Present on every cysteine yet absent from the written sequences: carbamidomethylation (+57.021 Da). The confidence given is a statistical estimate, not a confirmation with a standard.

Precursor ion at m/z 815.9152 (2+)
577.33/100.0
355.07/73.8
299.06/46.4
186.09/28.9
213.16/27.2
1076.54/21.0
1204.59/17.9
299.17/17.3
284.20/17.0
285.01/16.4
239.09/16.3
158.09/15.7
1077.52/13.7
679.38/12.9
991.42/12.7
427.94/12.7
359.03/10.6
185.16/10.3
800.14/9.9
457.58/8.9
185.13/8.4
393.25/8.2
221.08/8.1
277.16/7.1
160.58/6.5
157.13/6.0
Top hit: NAIQQSFYTGQFVK, probability 90%
Modifications: none; Elemental formula: C75H111N19O22; Monoisotopic mass: 1629.8151 Da; Mass error: +0.5 ppm; Explained intensity: 23%; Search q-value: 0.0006; Protein match: RanBD1 domain-containing protein (GSPATT00013107001, A0D3K2); Position in protein: 190-203
Annotated peaks: b2 at 186.09 | y9 at 1076.54 | y10 at 1204.59 | b3 at 299.17 | a2 at 158.09 | y6 at 679.38 | y3 at 393.25

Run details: The sample material stems from Paramecium tetraurelia. Cleavage enzyme: trypsin. Recorded on timsTOF Pro 2.